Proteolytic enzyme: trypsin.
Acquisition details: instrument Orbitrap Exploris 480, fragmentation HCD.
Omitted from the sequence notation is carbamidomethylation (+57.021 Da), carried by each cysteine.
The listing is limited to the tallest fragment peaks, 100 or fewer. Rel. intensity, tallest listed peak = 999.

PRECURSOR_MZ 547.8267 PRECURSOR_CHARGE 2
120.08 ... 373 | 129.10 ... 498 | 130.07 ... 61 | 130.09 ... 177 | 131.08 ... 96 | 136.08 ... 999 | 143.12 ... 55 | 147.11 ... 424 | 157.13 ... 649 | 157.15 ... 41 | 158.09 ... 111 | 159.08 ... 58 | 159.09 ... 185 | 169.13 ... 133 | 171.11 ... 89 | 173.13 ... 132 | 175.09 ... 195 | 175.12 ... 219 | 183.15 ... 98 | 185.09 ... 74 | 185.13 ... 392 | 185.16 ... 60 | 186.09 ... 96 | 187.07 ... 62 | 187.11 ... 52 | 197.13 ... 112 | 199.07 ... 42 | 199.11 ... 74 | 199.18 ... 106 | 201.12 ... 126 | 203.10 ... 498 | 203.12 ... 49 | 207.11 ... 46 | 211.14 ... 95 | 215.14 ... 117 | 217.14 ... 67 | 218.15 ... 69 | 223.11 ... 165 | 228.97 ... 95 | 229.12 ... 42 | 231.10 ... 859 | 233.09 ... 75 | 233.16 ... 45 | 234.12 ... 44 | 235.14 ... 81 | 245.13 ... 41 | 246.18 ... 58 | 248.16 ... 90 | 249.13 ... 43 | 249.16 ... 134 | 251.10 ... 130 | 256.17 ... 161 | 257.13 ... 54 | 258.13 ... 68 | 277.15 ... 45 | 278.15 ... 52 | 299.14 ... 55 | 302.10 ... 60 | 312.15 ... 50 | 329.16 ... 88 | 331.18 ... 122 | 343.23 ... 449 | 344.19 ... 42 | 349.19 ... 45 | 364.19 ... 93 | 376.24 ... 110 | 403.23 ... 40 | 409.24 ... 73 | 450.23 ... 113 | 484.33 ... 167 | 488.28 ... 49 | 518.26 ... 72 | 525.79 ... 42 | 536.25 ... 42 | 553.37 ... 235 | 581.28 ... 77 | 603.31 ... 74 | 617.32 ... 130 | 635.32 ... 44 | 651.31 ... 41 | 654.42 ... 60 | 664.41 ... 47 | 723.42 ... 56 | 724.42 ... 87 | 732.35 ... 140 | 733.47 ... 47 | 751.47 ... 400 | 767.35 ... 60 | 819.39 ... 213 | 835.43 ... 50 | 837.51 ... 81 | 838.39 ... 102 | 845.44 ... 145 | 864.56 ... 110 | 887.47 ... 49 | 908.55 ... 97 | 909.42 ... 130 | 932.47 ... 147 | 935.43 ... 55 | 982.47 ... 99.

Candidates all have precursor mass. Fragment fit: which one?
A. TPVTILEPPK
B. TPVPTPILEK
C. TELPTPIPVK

Which one? C, TELPTPIPVK.

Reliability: 99%
Annotation:
129.10	y1-H2O
130.09	y1-NH3
147.11	y1
203.10	a2
231.10	b2
246.18	y2
343.23	y3
344.19	b3
376.24	y7^2
409.24	internal LPTP
553.37	y5
654.42	y6
733.47	y7-H2O
751.47	y7
864.56	y8